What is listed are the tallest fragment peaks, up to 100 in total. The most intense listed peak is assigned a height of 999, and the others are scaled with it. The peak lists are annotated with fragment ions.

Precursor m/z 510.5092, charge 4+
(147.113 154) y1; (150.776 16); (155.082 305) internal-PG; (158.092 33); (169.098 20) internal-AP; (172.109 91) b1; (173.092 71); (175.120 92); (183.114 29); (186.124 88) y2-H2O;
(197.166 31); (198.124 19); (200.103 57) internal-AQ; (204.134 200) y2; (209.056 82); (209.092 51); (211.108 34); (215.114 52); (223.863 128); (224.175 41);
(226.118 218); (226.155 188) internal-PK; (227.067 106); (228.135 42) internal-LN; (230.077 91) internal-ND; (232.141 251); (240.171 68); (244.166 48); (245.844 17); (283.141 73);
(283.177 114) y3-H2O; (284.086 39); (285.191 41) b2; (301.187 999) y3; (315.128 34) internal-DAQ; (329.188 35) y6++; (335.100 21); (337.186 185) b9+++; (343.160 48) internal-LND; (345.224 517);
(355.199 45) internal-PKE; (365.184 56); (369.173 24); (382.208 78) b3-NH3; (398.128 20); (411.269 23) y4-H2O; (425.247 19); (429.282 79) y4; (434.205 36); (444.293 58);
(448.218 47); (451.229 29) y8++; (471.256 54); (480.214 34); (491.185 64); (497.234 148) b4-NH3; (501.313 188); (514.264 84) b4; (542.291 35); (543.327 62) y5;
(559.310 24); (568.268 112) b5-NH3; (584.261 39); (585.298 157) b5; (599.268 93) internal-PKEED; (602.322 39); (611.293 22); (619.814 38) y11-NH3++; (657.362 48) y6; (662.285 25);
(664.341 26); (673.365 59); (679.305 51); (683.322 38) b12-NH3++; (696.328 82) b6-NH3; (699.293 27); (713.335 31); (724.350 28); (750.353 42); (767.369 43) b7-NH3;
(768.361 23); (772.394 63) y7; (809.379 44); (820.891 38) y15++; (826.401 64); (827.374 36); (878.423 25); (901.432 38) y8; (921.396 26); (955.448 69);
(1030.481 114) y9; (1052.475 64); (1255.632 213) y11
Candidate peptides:
* (carb)-KLNDAQAPKEEDNNKPGK (0.90)
Mods: carbamylation on the N-terminus; Formula: C84H139N27O32; Theoretical neutral mass: 2038.0079 Da; Mass error: -0.1 ppm; Cleavages seen: 15 of 17; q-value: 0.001; Source protein: Immunoglobulin G-binding protein A (spa, P38507); Position in protein: 319-336; Precursor neutral mass: 2038.008 Da

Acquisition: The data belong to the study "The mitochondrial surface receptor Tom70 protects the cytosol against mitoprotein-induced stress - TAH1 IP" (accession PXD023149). Sample organism: Saccharomyces cerevisiae. The sample: material: cell lysate; extract: GFP-Trap immunoprecipitate. Proteins were digested with trypsin. Acquisition was done on Q Exactive HF. Peaks come from MaxQuant's processed lists, in which most multiply charged fragments are given as 1+.